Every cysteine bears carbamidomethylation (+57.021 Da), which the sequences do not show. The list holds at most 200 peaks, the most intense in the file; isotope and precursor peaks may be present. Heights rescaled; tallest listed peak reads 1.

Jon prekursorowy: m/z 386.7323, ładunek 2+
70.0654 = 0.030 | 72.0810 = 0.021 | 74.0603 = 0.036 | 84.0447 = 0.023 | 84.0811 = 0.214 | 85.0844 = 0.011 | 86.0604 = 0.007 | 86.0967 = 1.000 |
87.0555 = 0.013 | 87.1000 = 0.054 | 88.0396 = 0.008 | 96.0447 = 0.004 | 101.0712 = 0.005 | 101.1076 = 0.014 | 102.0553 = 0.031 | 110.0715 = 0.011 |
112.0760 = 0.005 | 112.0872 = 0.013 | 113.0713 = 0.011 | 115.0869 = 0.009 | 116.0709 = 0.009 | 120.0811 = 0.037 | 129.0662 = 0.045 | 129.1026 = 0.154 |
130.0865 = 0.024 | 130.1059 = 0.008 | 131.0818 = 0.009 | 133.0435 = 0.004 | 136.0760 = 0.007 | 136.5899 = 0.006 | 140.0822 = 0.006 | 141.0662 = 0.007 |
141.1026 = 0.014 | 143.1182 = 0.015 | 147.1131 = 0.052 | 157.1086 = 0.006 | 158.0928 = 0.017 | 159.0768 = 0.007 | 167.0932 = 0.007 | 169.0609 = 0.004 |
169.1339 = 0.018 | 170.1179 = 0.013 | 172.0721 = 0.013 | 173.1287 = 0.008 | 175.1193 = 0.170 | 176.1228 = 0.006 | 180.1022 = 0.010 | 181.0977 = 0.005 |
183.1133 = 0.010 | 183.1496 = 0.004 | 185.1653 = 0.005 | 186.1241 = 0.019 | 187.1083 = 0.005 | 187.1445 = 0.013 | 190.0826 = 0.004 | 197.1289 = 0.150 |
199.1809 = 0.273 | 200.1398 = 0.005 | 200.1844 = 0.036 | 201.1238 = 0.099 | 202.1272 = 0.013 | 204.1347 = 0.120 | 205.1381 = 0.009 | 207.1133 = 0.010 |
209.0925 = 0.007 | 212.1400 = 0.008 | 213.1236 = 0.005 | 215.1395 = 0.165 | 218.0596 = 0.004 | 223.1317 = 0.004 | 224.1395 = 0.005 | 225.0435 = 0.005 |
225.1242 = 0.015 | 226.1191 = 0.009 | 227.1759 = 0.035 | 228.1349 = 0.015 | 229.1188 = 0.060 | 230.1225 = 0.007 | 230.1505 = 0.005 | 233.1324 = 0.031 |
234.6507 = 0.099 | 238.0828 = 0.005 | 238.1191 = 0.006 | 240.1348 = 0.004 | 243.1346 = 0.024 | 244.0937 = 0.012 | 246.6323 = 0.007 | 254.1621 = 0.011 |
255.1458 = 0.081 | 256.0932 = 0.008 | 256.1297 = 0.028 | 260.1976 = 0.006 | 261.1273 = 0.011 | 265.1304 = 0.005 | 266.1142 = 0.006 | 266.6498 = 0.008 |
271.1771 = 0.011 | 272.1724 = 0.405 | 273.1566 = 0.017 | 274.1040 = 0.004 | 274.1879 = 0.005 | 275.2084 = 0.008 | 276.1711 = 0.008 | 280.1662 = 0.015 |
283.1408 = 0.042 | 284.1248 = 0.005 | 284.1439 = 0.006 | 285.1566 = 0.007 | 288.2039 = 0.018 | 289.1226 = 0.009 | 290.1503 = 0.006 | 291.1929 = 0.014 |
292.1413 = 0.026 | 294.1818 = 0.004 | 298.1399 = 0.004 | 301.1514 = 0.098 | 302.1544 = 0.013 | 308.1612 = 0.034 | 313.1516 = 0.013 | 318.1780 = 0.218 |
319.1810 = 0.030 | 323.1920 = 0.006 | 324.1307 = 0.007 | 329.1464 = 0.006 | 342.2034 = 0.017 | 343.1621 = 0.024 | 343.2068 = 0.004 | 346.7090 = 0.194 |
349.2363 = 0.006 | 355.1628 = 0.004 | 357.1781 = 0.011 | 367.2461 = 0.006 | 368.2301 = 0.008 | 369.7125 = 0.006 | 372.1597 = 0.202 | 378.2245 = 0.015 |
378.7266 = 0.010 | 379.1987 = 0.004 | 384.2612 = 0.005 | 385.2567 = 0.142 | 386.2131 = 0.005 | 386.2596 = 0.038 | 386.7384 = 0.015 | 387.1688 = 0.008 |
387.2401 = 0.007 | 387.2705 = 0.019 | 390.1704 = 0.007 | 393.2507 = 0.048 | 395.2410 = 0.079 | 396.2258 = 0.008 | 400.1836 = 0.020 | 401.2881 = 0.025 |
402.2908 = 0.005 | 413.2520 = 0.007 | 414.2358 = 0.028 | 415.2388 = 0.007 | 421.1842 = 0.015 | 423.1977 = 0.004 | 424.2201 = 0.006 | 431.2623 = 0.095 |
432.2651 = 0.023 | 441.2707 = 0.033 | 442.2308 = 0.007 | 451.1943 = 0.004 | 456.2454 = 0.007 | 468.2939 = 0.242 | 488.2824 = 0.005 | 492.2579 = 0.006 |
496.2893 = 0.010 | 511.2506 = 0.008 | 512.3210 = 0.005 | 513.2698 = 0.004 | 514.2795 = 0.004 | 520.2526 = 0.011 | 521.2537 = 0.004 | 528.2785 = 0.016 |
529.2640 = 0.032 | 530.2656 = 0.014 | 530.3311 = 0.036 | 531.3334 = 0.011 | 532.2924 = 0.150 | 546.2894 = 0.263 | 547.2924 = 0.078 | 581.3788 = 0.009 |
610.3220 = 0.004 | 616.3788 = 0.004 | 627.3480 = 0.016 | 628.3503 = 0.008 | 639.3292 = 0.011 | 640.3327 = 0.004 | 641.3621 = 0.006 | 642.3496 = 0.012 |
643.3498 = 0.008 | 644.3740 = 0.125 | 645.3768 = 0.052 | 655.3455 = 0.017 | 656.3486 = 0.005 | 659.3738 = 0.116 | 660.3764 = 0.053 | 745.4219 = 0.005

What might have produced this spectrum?
1) ILN[Deamidated]LNGK (firm, 99%)

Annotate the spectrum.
[(86.0967, "L/I immonium"), (199.1809, "a2+"), (546.2894, "y5+"), (318.1780, "y3+"), (84.0811, "K-NH3 immonium"), (129.1026, "y1-H2O+"), (204.1347, "y2+"), (659.3738, "y6+"), (301.1514, "y3-NH3+"), (431.2623, "y4+"), (547.2924, "y5+ M+1"), (87.1000, "L/I immonium M+1"), (660.3764, "y6+ M+1"), (147.1131, "y1+"), (200.1844, "a2+ M+1"), (227.1759, "b2+"), (529.2640, "y5-NH3+"), (319.1810, "y3+ M+1"), (414.2358, "y4-NH3+"), (343.1621, "N[Deamidated]LN internal"), (130.0865, "y1-NH3+"), (432.2651, "y4+ M+1"), (400.1836, "N[Deamidated]LNG internal"), (186.1241, "y2-H2O+"), (342.2034, "b3+"), (386.7384, "precursor++"), (530.2656, "y5-NH3+ M+1"), (101.1076, "K immonium"), (302.1544, "y3-NH3+ M+1"), (87.0555, "N immonium"), (642.3496, "y6-NH3+"), (85.0844, "K-NH3 immonium M+1"), (205.1381, "y2+ M+1"), (130.1059, "y1-H2O+ M+1"), (643.3498, "y6-NH3+ M+1"), (387.2401, "precursor++ M+1"), (285.1566, "LNG internal"), (413.2520, "y4-H2O+"), (415.2388, "y4-NH3+ M+1"), (456.2454, "LN[Deamidated]LN internal"), (187.1083, "y2-NH3+"), (343.2068, "b3+ M+1")]